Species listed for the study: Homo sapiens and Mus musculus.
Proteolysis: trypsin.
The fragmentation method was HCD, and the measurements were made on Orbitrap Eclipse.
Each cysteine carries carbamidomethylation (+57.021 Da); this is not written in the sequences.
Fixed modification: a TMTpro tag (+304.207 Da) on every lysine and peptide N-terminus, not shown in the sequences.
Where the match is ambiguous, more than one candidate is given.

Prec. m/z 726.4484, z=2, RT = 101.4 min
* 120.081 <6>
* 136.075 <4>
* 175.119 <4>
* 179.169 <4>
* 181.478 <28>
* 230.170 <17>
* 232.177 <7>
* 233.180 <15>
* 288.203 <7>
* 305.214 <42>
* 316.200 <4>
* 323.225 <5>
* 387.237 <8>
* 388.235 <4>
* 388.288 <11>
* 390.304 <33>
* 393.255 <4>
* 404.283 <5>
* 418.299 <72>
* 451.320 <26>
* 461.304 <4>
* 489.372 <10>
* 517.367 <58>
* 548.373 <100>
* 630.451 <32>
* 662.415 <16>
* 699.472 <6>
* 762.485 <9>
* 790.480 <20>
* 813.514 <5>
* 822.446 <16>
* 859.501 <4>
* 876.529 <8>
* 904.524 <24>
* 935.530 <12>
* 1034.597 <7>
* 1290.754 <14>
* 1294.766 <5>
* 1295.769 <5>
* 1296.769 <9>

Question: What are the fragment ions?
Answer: {"451.32": "y1+", "548.37": "y2+", "662.42": "y3+", "822.45": "y4+", "935.53": "y5+", "1034.60": "y6+", "418.30": "b1+", "517.37": "b2+", "630.45": "b3+", "790.48": "b4+", "904.52": "b5+", "390.30": "a1+", "489.37": "a2+", "762.49": "a4+", "876.53": "a5+", "305.21": "intact tag"}

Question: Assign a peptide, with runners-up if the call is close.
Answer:
1. LVLCNPK: very high, 99%

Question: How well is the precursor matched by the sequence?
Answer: From the calculated m/z, 726.4486, an error of -0.3 ppm follows.

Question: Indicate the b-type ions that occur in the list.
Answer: b1, b2, b3, b4 and b5.

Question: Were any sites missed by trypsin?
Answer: No site was missed.

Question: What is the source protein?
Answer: TNF receptor-associated factor 3 (Traf3, Q60803, Mus musculus), residues 57 to 63.